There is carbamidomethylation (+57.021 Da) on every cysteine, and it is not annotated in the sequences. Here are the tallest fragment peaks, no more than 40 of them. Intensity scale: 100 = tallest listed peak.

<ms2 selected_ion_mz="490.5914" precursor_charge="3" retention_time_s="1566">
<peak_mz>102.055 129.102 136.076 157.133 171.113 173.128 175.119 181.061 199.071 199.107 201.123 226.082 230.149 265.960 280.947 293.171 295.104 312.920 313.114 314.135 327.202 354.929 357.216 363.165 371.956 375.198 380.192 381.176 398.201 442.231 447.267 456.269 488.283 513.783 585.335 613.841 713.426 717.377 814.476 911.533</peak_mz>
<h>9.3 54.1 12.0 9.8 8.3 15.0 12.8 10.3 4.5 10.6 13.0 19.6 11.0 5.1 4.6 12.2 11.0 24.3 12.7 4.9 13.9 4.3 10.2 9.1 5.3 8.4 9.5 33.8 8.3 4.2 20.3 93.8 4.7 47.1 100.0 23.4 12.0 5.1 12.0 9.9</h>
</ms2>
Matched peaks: y1 (175.119) | y3 (375.198) | y4 (488.283) | y5 (585.335) | y5²⁺ (293.171) | y6 (713.426) | y6²⁺ (357.216) | y7 (814.476) | y8 (911.533) | y8²⁺ (456.269) | y9²⁺ (513.783) | y11²⁺ (613.841) | y8-H2O²⁺ (447.267) | b2-H2O (226.082) | b3-H2O (313.114) | a1 (102.055) | internal PT-CO (171.113) | internal SI-CO (173.128) | internal PT (199.107) | internal SI (201.123) | internal TK (230.149) | internal DPT (314.135) | internal PTK (327.202) | internal DPTK (442.231)
Best match: ENSIDPTKPLAER
Assignment confidence: 99%
Could also be: nothing close
Modified residues: none
Chemical formula: C62H104N18O23
Precursor error: +0.1 ppm
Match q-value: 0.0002
Precursor neutral mass: 1468.752 Da
Residues the ladder does not order: E1-N2, S3-I4, A11-E12

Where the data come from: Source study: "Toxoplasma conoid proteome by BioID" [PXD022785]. Sample from Toxoplasma gondii RH. Sample details: strain: RH Δku80 TATi; material: tachyzoites; treatment: biotin; dose: 150 µM; time: 24 h; medium: ED1 medium in human foreskin fibroblasts; extract: streptavidin pulldown. The proteins had been digested by trypsin. MS used: Q Exactive.